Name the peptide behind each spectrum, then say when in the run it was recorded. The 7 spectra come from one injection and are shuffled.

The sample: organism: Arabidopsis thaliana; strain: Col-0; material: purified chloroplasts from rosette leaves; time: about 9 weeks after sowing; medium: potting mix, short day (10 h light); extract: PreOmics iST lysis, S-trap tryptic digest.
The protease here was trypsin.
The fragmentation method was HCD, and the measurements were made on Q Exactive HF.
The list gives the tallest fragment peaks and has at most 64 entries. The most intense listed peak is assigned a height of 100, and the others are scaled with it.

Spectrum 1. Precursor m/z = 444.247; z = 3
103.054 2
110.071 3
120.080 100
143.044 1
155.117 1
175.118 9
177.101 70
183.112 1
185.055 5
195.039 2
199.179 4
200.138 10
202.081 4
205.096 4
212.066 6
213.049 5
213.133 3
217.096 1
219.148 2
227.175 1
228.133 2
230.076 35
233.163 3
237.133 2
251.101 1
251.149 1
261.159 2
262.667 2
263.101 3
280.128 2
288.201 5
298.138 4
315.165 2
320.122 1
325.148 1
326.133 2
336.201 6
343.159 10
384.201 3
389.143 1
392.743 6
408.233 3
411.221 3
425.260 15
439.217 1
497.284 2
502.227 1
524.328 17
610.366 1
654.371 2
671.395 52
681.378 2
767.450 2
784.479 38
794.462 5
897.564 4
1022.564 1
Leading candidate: GFDNIIFVHIR (confidence 99%)
What each peak is:
103.054 2 n/a
110.071 3 imm. H
120.080 100 imm. F
143.044 1 n/a
155.117 1 n/a
175.118 9 y1
177.101 70 a2
183.112 1 n/a
185.055 5 n/a
195.039 2 n/a
199.179 4 II-CO internal
200.138 10 NI-CO internal
202.081 4 DN-CO internal
205.096 4 b2
212.066 6 n/a
213.049 5 n/a
213.133 3 y3²⁺
217.096 1 n/a
219.148 2 n/a
227.175 1 II internal
228.133 2 NI internal
230.076 35 DN internal
233.163 3 IF-CO internal
237.133 2 VH internal
251.101 1 n/a
251.149 1 HI internal
261.159 2 IF internal
262.667 2 y4²⁺
263.101 3 FD internal
280.128 2 n/a
288.201 5 y2
298.138 4 n/a
315.165 2 n/a
320.122 1 b3
325.148 1 n/a
326.133 2 n/a
336.201 6 y5²⁺
343.159 10 DNI internal
384.201 3 FVH internal
389.143 1 n/a
392.743 6 y6²⁺
408.233 3 y3-NH3
411.221 3 n/a
425.260 15 y3
439.217 1 n/a
497.284 2 IFVH internal
502.227 1 n/a
524.328 17 y4
610.366 1 n/a
654.371 2 y5-NH3
671.395 52 y5
681.378 2 n/a
767.450 2 y6-NH3
784.479 38 y6
794.462 5 n/a
897.564 4 y7
1022.564 1 n/a
Retention time: 117.0 min

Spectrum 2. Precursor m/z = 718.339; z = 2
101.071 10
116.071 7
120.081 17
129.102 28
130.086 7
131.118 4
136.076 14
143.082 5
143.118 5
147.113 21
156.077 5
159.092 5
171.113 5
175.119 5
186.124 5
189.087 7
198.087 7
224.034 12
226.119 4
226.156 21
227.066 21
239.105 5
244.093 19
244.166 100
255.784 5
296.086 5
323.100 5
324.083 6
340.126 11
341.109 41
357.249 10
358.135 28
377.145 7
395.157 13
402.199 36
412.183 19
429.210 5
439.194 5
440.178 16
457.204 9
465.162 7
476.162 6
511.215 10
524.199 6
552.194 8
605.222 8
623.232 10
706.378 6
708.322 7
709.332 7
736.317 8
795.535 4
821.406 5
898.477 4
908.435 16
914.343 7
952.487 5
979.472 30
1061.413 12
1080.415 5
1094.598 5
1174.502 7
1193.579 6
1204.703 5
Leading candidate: QDNVASDSDFIPK (confidence 99%)
What each peak is:
101.071 10 a1
116.071 7 n/a
120.081 17 imm. F
129.102 28 y1-H2O
130.086 7 y1-NH3
131.118 4 n/a
136.076 14 n/a
143.082 5 n/a
143.118 5 VA-CO internal
147.113 21 y1
156.077 5 n/a
159.092 5 n/a
171.113 5 VA internal
175.119 5 n/a
186.124 5 n/a
189.087 7 n/a
198.087 7 n/a
224.034 12 n/a
226.119 4 n/a
226.156 21 y2-H2O
227.066 21 b2-NH3
239.105 5 n/a
244.093 19 b2
244.166 100 y2
255.784 5 n/a
296.086 5 n/a
323.100 5 n/a
324.083 6 n/a
340.126 11 b3-H2O
341.109 41 b3-NH3
357.249 10 y3
358.135 28 b3
377.145 7 n/a
395.157 13 n/a
402.199 36 y7-H2O²⁺
412.183 19 n/a
429.210 5 a4
439.194 5 b4-H2O
440.178 16 b4-NH3
457.204 9 b4
465.162 7 DSDF internal
476.162 6 n/a
511.215 10 b5-NH3
524.199 6 n/a
552.194 8 n/a
605.222 8 n/a
623.232 10 n/a
706.378 6 y6
708.322 7 n/a
709.332 7 parent-H2O²⁺
736.317 8 n/a
795.535 4 n/a
821.406 5 y7
898.477 4 n/a
908.435 16 y8
914.343 7 b9-H2O
952.487 5 n/a
979.472 30 y9
1061.413 12 b10-H2O
1080.415 5 n/a
1094.598 5 n/a
1174.502 7 b11-H2O
1193.579 6 n/a
1204.703 5 n/a
Retention time: 61.0 min

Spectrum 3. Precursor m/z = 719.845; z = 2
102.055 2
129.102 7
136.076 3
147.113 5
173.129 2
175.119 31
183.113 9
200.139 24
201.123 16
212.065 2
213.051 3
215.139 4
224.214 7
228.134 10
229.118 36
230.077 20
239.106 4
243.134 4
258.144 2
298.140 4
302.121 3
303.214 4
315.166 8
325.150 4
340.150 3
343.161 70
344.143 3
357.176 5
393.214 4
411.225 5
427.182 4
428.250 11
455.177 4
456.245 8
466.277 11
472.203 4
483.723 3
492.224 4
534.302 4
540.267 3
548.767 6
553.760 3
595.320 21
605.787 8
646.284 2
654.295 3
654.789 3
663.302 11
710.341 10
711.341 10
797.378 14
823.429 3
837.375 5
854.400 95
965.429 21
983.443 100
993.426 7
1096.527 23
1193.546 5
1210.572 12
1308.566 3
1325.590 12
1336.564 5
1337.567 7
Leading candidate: IDNLEGSDEYKR (confidence 99%)
What each peak is:
102.055 2 imm. E
129.102 7 n/a
136.076 3 imm. Y
147.113 5 n/a
173.129 2 n/a
175.119 31 y1
183.113 9 n/a
200.139 24 NL-CO internal
201.123 16 a2
212.065 2 n/a
213.051 3 n/a
215.139 4 LE-CO internal
224.214 7 n/a
228.134 10 NL internal
229.118 36 b2
230.077 20 DN internal
239.106 4 n/a
243.134 4 LE internal
258.144 2 n/a
298.140 4 n/a
302.121 3 n/a
303.214 4 y2
315.166 8 a3
325.150 4 b3-H2O
340.150 3 n/a
343.161 70 b3
344.143 3 n/a
357.176 5 NLE internal
393.214 4 n/a
411.225 5 n/a
427.182 4 n/a
428.250 11 a4
455.177 4 n/a
456.245 8 b4
466.277 11 y3
472.203 4 DNLE internal
483.723 3 n/a
492.224 4 y8²⁺
534.302 4 n/a
540.267 3 n/a
548.767 6 y9²⁺
553.760 3 n/a
595.320 21 y4
605.787 8 y10²⁺
646.284 2 n/a
654.295 3 y11-H2O²⁺
654.789 3 y11-NH3²⁺
663.302 11 y11²⁺
710.341 10 y5
711.341 10 n/a
797.378 14 y6
823.429 3 n/a
837.375 5 y7-NH3
854.400 95 y7
965.429 21 y8-H2O
983.443 100 y8
993.426 7 n/a
1096.527 23 y9
1193.546 5 y10-NH3
1210.572 12 y10
1308.566 3 y11-NH3
1325.590 12 y11
1336.564 5 n/a
1337.567 7 n/a
Retention time: 24.9 min

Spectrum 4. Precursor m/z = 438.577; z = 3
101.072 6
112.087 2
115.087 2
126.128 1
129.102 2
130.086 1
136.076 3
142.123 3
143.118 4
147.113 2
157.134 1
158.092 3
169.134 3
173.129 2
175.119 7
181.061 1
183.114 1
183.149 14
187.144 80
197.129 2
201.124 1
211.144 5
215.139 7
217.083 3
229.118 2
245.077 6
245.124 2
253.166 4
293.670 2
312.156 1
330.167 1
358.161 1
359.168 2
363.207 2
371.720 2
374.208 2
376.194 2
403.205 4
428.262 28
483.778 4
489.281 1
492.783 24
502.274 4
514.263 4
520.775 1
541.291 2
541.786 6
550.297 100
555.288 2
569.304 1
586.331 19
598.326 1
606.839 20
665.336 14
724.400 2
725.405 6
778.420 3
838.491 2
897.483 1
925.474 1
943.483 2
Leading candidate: TLDEIRPINSR (confidence 99%)
What each peak is:
101.072 6 n/a
112.087 2 imm. R-NH3
115.087 2 n/a
126.128 1 n/a
129.102 2 n/a
130.086 1 n/a
136.076 3 n/a
142.123 3 n/a
143.118 4 n/a
147.113 2 n/a
157.134 1 n/a
158.092 3 y1-NH3
169.134 3 n/a
173.129 2 n/a
175.119 7 y1
181.061 1 n/a
183.114 1 n/a
183.149 14 PI-CO internal
187.144 80 a2
197.129 2 b2-H2O
201.124 1 LD-CO internal
211.144 5 PI internal
215.139 7 b2
217.083 3 DE-CO internal
229.118 2 LD internal
245.077 6 DE internal
245.124 2 y2-NH3
253.166 4 n/a
293.670 2 y5²⁺
312.156 1 b3-H2O
330.167 1 b3
358.161 1 LDE internal
359.168 2 y3-NH3
363.207 2 y6-NH3²⁺
371.720 2 y6²⁺
374.208 2 n/a
376.194 2 y3
403.205 4 n/a
428.262 28 y7²⁺
483.778 4 y8-H2O²⁺
489.281 1 y4
492.783 24 y8²⁺
502.274 4 n/a
514.263 4 DEIR internal
520.775 1 n/a
541.291 2 y9-H2O²⁺
541.786 6 y9-NH3²⁺
550.297 100 y9²⁺
555.288 2 n/a
569.304 1 y5-NH3
586.331 19 y5
598.326 1 y10-NH3²⁺
606.839 20 y10²⁺
665.336 14 n/a
724.400 2 n/a
725.405 6 y6-NH3
778.420 3 n/a
838.491 2 y7-NH3
897.483 1 n/a
925.474 1 n/a
943.483 2 n/a
Retention time: 44.2 min

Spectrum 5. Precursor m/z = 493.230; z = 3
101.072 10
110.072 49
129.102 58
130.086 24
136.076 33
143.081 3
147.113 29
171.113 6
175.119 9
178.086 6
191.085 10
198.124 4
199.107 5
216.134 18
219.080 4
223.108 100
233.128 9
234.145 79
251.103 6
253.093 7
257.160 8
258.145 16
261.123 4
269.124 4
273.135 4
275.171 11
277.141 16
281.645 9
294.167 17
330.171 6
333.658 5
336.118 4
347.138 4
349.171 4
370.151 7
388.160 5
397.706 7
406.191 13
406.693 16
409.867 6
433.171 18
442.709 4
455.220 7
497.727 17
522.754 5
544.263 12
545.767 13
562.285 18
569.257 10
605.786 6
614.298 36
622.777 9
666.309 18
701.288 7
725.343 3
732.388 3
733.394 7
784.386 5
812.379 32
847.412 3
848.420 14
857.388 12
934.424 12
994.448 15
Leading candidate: SYHRPGNPYGDSK (confidence 99%)
What each peak is:
101.072 10 n/a
110.072 49 imm. H
129.102 58 y1-H2O
130.086 24 y1-NH3
136.076 33 imm. Y
143.081 3 n/a
147.113 29 y1
171.113 6 n/a
175.119 9 n/a
178.086 6 n/a
191.085 10 n/a
198.124 4 n/a
199.107 5 n/a
216.134 18 y2-H2O
219.080 4 n/a
223.108 100 a2
233.128 9 PY-CO internal
234.145 79 y2
251.103 6 b2
253.093 7 n/a
257.160 8 n/a
258.145 16 n/a
261.123 4 PY internal
269.124 4 PGN internal
273.135 4 n/a
275.171 11 n/a
277.141 16 n/a
281.645 9 n/a
294.167 17 HR internal
330.171 6 n/a
333.658 5 y6²⁺
336.118 4 YGD internal
347.138 4 n/a
349.171 4 y3
370.151 7 b3-H2O
388.160 5 b3
397.706 7 n/a
406.191 13 y4
406.693 16 b7²⁺
409.867 6 y11³⁺
433.171 18 PYGD internal
442.709 4 n/a
455.220 7 b8²⁺
497.727 17 n/a
522.754 5 n/a
544.263 12 b4
545.767 13 y10²⁺
562.285 18 n/a
569.257 10 y5
605.786 6 y11-NH3²⁺
614.298 36 y11²⁺
622.777 9 b11²⁺
666.309 18 y6
701.288 7 n/a
725.343 3 n/a
732.388 3 n/a
733.394 7 n/a
784.386 5 a7
812.379 32 b7
847.412 3 n/a
848.420 14 n/a
857.388 12 n/a
934.424 12 y9
994.448 15 n/a
Retention time: 13.9 min

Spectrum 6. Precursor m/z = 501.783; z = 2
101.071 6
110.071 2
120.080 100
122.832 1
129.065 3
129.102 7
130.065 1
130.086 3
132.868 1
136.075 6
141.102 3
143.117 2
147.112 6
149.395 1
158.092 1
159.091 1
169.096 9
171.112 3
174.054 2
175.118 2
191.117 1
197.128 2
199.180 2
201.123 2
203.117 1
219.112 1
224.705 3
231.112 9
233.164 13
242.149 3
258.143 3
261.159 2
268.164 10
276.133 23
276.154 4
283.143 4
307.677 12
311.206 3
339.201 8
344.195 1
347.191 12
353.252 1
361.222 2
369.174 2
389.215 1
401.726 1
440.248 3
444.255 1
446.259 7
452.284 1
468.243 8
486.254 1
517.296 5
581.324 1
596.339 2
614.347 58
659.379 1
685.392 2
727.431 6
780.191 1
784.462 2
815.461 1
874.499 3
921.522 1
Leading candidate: GAFLPAVAEK (confidence 99%)
What each peak is:
101.071 6 a2
110.071 2 n/a
120.080 100 imm. F
122.832 1 n/a
129.065 3 b2
129.102 7 y1-H2O
130.065 1 n/a
130.086 3 y1-NH3
132.868 1 n/a
136.075 6 n/a
141.102 3 PA-CO internal
143.117 2 AV-CO internal
147.112 6 y1
149.395 1 n/a
158.092 1 n/a
159.091 1 n/a
169.096 9 PA internal
171.112 3 AV internal
174.054 2 n/a
175.118 2 n/a
191.117 1 AF-CO internal
197.128 2 n/a
199.180 2 n/a
201.123 2 n/a
203.117 1 n/a
219.112 1 AF internal
224.705 3 n/a
231.112 9 n/a
233.164 13 FL-CO internal
242.149 3 AVA internal
258.143 3 y2-H2O
261.159 2 FL internal
268.164 10 PAV internal
276.133 23 b3
276.154 4 y2
283.143 4 n/a
307.677 12 y6²⁺
311.206 3 n/a
339.201 8 PAVA internal
344.195 1 n/a
347.191 12 y3
353.252 1 n/a
361.222 2 a4
369.174 2 n/a
389.215 1 b4
401.726 1 n/a
440.248 3 n/a
444.255 1 n/a
446.259 7 y4
452.284 1 n/a
468.243 8 PAVAE internal
486.254 1 n/a
517.296 5 y5
581.324 1 n/a
596.339 2 y6-H2O
614.347 58 y6
659.379 1 n/a
685.392 2 n/a
727.431 6 y7
780.191 1 n/a
784.462 2 n/a
815.461 1 n/a
874.499 3 y8
921.522 1 n/a
Retention time: 68.4 min

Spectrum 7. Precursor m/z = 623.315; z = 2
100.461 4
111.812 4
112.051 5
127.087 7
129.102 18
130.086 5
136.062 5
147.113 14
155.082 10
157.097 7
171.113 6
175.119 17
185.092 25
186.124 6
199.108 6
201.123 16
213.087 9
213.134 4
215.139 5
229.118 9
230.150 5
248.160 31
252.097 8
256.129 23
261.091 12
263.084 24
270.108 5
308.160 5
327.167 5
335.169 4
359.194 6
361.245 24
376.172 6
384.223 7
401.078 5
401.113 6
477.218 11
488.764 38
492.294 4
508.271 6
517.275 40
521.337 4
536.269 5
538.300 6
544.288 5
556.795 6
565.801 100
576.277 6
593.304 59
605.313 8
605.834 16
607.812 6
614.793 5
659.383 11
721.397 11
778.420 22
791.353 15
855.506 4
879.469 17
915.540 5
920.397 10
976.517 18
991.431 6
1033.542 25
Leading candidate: DPGPTGKPYSAR (confidence 99%)
What each peak is:
100.461 4 n/a
111.812 4 n/a
112.051 5 n/a
127.087 7 PG-CO internal
129.102 18 n/a
130.086 5 n/a
136.062 5 n/a
147.113 14 n/a
155.082 10 PG internal
157.097 7 n/a
171.113 6 PT-CO internal
175.119 17 y1
185.092 25 a2
186.124 6 GK internal
199.108 6 PT internal
201.123 16 n/a
213.087 9 b2
213.134 4 n/a
215.139 5 n/a
229.118 9 n/a
230.150 5 n/a
248.160 31 n/a
252.097 8 b3-H2O
256.129 23 GPT internal
261.091 12 n/a
263.084 24 n/a
270.108 5 b3
308.160 5 n/a
327.167 5 b7²⁺
335.169 4 n/a
359.194 6 n/a
361.245 24 n/a
376.172 6 n/a
384.223 7 PTGK internal
401.078 5 n/a
401.113 6 n/a
477.218 11 n/a
488.764 38 y9²⁺
492.294 4 n/a
508.271 6 y10-H2O²⁺
517.275 40 y10²⁺
521.337 4 n/a
536.269 5 n/a
538.300 6 PGPTGK internal
544.288 5 n/a
556.795 6 y11-H2O²⁺
565.801 100 y11²⁺
576.277 6 y5-NH3
593.304 59 y5
605.313 8 n/a
605.834 16 n/a
607.812 6 n/a
614.793 5 n/a
659.383 11 n/a
721.397 11 y6
778.420 22 y7
791.353 15 n/a
855.506 4 n/a
879.469 17 y8
915.540 5 n/a
920.397 10 n/a
976.517 18 y9
991.431 6 n/a
1033.542 25 y10
Retention time: 12.9 min